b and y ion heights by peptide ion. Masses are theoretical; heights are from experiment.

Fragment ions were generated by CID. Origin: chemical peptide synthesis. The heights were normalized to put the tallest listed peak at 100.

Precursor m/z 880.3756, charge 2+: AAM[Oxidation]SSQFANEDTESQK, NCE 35
275.171 1 y2+
290.117 3 b3+
362.203 23 y3+
377.149 4 b4+
464.181 6 b5+
491.246 13 y4+
592.240 38 b6+
692.305 1 y12++
707.321 42 y6+
739.308 34 b7+
809.339 33 y14++
810.345 34 b8+
836.363 35 y7+
844.857 9 y15++
924.388 11 b9+
950.406 80 y8+
1021.443 94 y9+
1053.431 21 b10+
1168.458 100 b11+
1269.505 7 b12+
1296.570 27 y11+
1383.602 15 y12+
1398.548 17 b13+
1470.634 20 y13+
1485.580 3 b14+
1613.638 6 b15+

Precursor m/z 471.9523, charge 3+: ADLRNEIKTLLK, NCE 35
147.113 8 y1+
187.071 17 b2+
260.197 8 y2+
350.175 8 b6++
358.257 100 y6++
373.281 8 y3+
406.717 8 b7++
456.257 50 b4+
557.851 17 y9++
570.299 8 b5+
577.830 33 b10++
602.424 42 y5+
614.393 42 y10++
634.372 42 b11++
671.906 8 y11++
699.342 75 b6+
812.426 58 b7+

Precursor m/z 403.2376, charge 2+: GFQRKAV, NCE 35
118.086 1 y1+
189.123 11 y2+
205.097 9 b2+
301.193 9 y5++
309.180 4 b5++
317.218 3 y3+
333.156 1 b3+
344.698 100 b6++
374.727 7 y6++
473.319 7 y4+
489.257 5 b4+
601.378 19 y5+
617.352 28 b5+
688.389 3 b6+

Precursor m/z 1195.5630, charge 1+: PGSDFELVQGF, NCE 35
357.140 10 b4+
450.235 5 y4+
504.209 12 b5+
563.319 2 y5+
633.251 29 b6+
692.361 2 y6+
746.336 64 b7+
839.430 9 y7+
845.404 100 b8+
973.463 90 b9+
1030.484 25 b10+
1041.489 1 y9+
1098.510 2 y10+

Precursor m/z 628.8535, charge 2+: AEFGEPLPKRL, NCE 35
201.087 3 b2+
288.203 3 y2+
348.155 3 b3+
362.247 11 y6++
405.177 3 b4+
416.298 1 y3+
455.279 8 y8++
513.351 30 y4+
528.814 73 y9++
534.219 11 b5+
563.306 6 b10++
593.335 3 y10++
723.488 100 y6+
744.356 7 b7+
852.530 5 y7+
909.552 11 y8+
1056.620 6 y9+

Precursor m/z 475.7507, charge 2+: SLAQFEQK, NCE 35
147.113 2 y1+
201.123 35 b2+
272.160 11 b3+
275.171 4 y2+
375.693 18 y6++
400.219 7 b4+
404.214 7 y3+
432.235 5 y7++
547.287 4 b5+
551.282 23 y4+
676.330 5 b6+
679.341 23 y5+
750.378 100 y6+
804.389 6 b7+

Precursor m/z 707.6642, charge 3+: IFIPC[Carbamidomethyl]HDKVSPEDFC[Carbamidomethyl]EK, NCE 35
261.160 13 b2+
374.244 3 b3+
462.692 5 y7++
506.258 3 b8++
555.792 3 b9++
583.254 16 y4+
599.308 5 b10++
677.303 3 y11++
698.281 2 y5+
745.833 2 y12++
769.869 2 b13++
825.848 4 y13++
827.324 2 y6+
874.374 100 y14++
924.377 10 y7+
930.916 26 y15++
1004.451 5 y16++
1011.508 6 b8+
1110.576 2 b9+
1197.609 1 b10+

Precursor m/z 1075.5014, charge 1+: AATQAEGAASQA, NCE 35
372.188 2 b4+
443.225 2 b5+
504.241 7 y6+
572.267 10 b6+
629.289 6 b7+
633.284 11 y7+
700.326 49 b8+
704.321 11 y8+
771.363 74 b9+
832.380 8 y9+
858.395 52 b10+
933.427 13 y10+
986.454 100 b11+
1004.464 1 y11+

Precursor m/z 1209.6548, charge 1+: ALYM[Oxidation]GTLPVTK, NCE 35
444.282 100 y4+
495.227 3 b4+
557.366 20 y5+
653.296 7 b6+
658.413 6 y6+
715.435 20 y7+
766.380 22 b7+
862.470 9 y8+
863.433 4 b8+
962.502 10 b9+
1025.534 14 y9+
1063.549 13 b10+
1138.618 1 y10+

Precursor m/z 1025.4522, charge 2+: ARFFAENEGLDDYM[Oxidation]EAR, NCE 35
685.297 38 y5+
722.362 23 b6+
800.324 46 y6+
965.448 31 b8+
1085.457 15 y9+
1250.580 85 b11+
1328.542 15 y11+
1365.607 100 b12+
1804.748 15 b15+